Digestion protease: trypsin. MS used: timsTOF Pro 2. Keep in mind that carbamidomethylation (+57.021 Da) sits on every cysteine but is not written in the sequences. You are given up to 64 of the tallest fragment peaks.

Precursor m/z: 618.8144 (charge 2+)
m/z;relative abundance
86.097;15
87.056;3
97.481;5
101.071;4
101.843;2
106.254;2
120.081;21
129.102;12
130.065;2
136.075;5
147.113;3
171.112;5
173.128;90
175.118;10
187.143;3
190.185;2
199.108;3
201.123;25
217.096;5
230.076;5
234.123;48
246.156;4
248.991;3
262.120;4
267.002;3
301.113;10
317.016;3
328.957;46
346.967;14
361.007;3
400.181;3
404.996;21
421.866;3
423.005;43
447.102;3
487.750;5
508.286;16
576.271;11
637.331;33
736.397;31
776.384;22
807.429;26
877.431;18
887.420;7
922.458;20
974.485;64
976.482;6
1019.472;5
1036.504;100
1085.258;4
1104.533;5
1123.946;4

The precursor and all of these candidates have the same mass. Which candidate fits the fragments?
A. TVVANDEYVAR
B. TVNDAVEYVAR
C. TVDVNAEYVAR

B, peptide TVNDAVEYVAR. b and y ions with a match: 6 for A, 9 for B and 6 for C.

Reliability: very strong
Ion assignments: y9 1036.504 | a2 173.128 | y5 637.331 | y6 736.397 | y7 807.429 | b2 201.123 | y8 922.458 | y4 508.286 | int NDA 301.113 | y1 175.118 | int ND 230.076 | int AV 171.112 | y9-NH3 1019.472 | immonium Y 136.075 | y2 246.156 | int VNDA 400.181 | immonium N 87.056